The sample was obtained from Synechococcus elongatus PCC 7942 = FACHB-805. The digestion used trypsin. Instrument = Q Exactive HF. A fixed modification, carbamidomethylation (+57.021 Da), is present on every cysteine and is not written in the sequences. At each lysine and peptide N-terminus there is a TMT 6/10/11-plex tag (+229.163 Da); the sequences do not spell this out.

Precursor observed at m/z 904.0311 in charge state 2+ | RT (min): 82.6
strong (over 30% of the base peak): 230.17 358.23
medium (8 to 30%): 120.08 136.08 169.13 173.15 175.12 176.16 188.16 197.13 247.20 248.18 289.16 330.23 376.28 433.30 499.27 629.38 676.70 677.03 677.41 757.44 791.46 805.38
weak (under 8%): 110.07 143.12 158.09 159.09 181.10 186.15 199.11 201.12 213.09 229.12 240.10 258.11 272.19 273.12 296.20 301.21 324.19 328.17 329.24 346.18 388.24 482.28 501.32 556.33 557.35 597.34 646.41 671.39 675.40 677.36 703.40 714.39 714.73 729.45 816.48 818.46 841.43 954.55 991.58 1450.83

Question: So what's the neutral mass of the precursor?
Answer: The expression (m/z − 1.00728) × 2 evaluates to 1806.048 Da.

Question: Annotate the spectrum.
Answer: imm. F at 120.08; tag ion at 230.17; internal-PTF-H2O at 328.17; a1 at 330.23; internal-PTF at 346.18; b1 at 358.23; y1 at 376.28; y2 at 433.30; b3 at 556.33; a4 at 675.40; y4 at 677.41; b4 at 703.40; y5 at 791.46; b5 at 816.48; y7 at 991.58

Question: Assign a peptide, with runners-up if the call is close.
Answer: QPTFLSLNPFGK
Confidence: very high

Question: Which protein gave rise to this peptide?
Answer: Glutathione S-transferase (Synpcc7942_1256, Q31NT3), residues 40 to 51.

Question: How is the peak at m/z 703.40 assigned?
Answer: The peak at m/z 703.40 is b4: the first 4 residues (QPTF), charge 1+.

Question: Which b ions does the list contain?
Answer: b1, b3, b4 and b5.

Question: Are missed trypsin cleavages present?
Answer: Missed sites: 0.